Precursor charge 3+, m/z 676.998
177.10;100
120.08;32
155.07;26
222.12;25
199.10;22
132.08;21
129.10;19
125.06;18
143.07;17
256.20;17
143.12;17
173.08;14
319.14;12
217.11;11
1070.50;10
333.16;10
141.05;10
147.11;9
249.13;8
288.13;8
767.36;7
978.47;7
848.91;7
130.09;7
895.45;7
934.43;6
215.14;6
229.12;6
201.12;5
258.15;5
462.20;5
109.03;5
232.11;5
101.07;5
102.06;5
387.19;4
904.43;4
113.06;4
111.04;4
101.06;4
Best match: [Carbamidomethyl]-FQELESETLKSEEFQK [0.35]
Observed mass: 2027.972 Da
Peak annotations:
101.07,imm(Q)
102.06,imm(E)
120.08,imm(F)
129.10,y1-H2O
130.09,y1-NH3
147.11,y1
177.10,a1
258.15,y2-NH3
333.16,b2
462.20,b3
767.36,y6
848.91,y14++
895.45,y7
904.43,y15-NH3++

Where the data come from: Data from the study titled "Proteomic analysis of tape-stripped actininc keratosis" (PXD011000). Origin (species): Homo sapiens. Recorded for this sample: material: skin stratum corneum (tape strip); clinical group: actinic keratosis lesion. Protease: trypsin. Precursors were fragmented using HCD; instrument: Q Exactive.